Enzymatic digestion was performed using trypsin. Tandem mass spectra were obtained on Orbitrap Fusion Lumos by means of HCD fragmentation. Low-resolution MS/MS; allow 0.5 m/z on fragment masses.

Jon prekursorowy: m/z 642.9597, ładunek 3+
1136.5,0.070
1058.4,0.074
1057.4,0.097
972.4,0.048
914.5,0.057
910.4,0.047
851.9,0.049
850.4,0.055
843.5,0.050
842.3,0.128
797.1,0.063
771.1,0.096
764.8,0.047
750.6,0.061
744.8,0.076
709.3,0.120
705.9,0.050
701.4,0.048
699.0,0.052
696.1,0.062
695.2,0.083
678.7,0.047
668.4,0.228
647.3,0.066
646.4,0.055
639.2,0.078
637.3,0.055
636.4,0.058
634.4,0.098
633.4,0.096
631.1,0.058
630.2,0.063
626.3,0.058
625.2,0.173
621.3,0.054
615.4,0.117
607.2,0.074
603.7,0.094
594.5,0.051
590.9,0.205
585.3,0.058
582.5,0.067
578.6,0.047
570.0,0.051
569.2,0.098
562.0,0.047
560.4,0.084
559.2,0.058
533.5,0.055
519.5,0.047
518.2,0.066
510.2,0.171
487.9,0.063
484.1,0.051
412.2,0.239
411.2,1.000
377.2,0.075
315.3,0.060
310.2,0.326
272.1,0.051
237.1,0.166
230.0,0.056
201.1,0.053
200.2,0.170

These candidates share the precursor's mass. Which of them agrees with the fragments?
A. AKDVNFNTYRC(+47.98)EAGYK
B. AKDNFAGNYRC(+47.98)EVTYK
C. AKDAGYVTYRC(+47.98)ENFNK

The answer is B, AKDNFAGNYRC(+47.98)EVTYK. b and y ion matches: 6 for A, 9 for B and 4 for C.

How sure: 0.85
Fragment ions: b2 (200.2), y2 (310.2), b3 (315.3), y3 (411.2), y4 (510.2), b5-17 (559.2), b10-18^2 (560.4), b10^2 (569.2), y9-17^2 or y9-18^2 (603.7), b6 (647.3), b12^2 (709.3)